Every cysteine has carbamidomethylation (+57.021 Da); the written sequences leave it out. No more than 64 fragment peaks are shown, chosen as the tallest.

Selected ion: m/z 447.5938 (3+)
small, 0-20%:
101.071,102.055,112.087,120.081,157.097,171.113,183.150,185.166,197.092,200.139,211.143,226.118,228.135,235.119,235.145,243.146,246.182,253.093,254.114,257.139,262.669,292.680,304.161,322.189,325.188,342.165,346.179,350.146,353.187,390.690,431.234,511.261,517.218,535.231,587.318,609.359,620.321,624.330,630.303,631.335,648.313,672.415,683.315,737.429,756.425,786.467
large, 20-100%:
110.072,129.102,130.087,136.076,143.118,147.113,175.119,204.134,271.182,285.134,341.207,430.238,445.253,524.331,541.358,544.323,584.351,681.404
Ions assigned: imm(E) (102.055), imm(R-NH3) (112.087), a2 (143.118), b2 (171.113), y1 (175.119), a3 (200.139), b3 (228.135), y3 (346.179), y4 (445.253), y5 (544.323), y6 (672.415), y7 (786.467)
Best hit: AVGVEVNKVVGNR, probability 99%
Mods: none; Elemental formula: C57H101N19O18; Intensity explained: 22%; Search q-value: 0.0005; From protein: Ribosomal protein L21, putative (BN1205_006195, A0A125YMU1); Organism: Toxoplasma gondii; Measured neutral mass: 1339.760 Da; Residues the ladder does not order: A1-V2, V4-V6, G11-N12

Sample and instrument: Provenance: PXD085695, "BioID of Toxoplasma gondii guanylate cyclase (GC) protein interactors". Material from Toxoplasma gondii RH was analysed. Experimental condition: strain: RH; material: tachyzoites (purified from human foreskin fibroblasts); treatment: biotin 160 µM; time: 18 h; medium: D10 medium on human foreskin fibroblasts; extract: streptavidin pull-down of biotinylated proteins, on-bead trypsin digest. enzyme=trypsin. Mass spectrometer: Q Exactive.